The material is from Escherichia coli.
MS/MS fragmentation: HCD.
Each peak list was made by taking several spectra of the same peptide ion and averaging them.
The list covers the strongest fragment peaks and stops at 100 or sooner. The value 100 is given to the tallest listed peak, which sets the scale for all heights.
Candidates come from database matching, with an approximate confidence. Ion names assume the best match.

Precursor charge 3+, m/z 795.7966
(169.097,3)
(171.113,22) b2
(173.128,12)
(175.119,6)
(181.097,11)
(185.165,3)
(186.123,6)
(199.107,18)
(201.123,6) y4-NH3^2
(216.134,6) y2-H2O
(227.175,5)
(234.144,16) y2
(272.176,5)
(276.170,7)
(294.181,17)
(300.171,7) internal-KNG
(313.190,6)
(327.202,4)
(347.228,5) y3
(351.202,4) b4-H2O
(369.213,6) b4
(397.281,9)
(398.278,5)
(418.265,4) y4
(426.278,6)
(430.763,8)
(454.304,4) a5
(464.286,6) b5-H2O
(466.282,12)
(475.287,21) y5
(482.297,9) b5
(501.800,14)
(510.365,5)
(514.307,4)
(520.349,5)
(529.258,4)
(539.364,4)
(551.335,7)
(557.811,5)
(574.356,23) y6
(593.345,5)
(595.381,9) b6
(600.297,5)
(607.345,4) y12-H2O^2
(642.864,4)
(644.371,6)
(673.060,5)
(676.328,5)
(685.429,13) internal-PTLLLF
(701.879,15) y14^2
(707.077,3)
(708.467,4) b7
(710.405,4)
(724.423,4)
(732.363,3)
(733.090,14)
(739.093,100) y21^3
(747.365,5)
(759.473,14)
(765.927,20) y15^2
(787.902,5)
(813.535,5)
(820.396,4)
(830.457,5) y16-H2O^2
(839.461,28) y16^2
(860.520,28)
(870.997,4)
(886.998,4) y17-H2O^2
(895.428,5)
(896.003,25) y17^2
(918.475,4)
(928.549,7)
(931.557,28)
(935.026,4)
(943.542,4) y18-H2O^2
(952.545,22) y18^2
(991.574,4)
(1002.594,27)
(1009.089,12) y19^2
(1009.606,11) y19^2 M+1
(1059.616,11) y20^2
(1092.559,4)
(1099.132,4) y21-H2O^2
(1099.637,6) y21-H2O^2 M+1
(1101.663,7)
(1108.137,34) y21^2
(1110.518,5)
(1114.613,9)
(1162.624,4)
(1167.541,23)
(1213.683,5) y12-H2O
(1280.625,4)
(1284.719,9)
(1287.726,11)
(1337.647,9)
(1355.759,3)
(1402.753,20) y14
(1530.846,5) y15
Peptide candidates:
#1 GIPTLLLFKNGEVAATK(cm)VGALSK | almost certain
Monoisotopic mass: 2384.3679 Da | Intensity explained: 51% | Bond coverage: 13 of 22 | Source protein: Thioredoxin 1 (trxA, P0AA25) | Protein positions: 75-97 | Taxon: Escherichia coli | Stretches of unproven order: G1-I2, N10-K17, S22-K23